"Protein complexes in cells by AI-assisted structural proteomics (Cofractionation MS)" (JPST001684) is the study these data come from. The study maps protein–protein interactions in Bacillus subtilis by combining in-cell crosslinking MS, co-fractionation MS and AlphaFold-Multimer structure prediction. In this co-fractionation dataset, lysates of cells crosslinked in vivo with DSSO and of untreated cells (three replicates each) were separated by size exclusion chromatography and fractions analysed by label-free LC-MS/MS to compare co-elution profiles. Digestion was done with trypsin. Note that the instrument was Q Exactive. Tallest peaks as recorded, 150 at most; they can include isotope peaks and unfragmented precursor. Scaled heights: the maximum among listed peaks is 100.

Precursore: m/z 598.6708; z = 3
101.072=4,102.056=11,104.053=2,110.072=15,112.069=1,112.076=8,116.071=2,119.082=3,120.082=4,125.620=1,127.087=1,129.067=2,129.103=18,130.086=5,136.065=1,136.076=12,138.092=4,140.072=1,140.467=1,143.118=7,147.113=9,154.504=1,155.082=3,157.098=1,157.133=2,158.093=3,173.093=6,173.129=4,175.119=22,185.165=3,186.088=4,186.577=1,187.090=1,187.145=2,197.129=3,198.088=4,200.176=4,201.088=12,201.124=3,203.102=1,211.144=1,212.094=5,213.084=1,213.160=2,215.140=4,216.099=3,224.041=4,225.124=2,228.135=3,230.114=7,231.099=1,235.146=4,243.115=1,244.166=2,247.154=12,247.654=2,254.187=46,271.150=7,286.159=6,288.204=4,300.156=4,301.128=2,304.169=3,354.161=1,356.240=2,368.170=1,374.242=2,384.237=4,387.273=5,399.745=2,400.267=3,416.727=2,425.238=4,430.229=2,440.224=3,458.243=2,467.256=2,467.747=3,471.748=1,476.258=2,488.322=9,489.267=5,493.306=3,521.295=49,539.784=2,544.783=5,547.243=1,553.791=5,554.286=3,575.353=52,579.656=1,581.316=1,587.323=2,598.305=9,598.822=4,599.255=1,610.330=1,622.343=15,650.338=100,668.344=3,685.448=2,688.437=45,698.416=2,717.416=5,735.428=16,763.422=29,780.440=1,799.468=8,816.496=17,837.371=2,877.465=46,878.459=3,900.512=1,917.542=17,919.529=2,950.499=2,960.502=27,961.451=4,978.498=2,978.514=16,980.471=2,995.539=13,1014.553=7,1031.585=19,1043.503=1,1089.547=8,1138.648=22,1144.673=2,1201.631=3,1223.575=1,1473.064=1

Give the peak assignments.
ion	m/z
y1+ +R	175.119
y2+ +I	288.204
y3+ +V	387.273
y4+ +T	488.322
y5+ +S	575.353
y6+ +L	688.437
y7+ +Q	816.496
y8+ +T	917.542
y9+ +N	1031.585
y10+ +I	1144.673
b2+ +NR	271.150
b3+ +I	384.237
b4+ +H	521.295
b5+ +E	650.338
b6+ +I	763.422
b7+ +N	877.465
b8+ +T	978.514
b9++ +Q	553.791
b10++ +L	610.330
y1-NH3+	158.093
y7-NH3+	799.468
y7-H2O++	399.745
y8-NH3+	900.512
y9-NH3+	1014.553
b7-H2O++	430.229
b8-H2O+	960.502
b9-NH3+	1089.547
b9-H2O++	544.783
a3+	356.240
a5+	622.343
a6+	735.428
internal-LS-CO	173.129
internal-VI-CO	185.165
internal-NT-H2O	198.088
internal-LS	201.124
internal-VI	213.160
internal-NT	216.099
internal-IN	228.135
internal-TQ	230.114
Imm-Q	101.072
Imm-E	102.056
Imm-H	110.072

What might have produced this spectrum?
  NRIHEINTQLSTVIR (0.99)

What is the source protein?
GTPase HflX (hflX, P94478), residues 172 to 186.

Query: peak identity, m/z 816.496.
The ion at m/z 816.496 is y7+, corresponding to the last 7 residues (QLSTVIR), charge 1+.

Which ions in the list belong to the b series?
b2, b3, b4, b5, b6, b7, b8, b9 and b10.

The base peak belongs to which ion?
Peak m/z 650.338 -> b5+: the first 5 residues (NRIHE), charge 1+.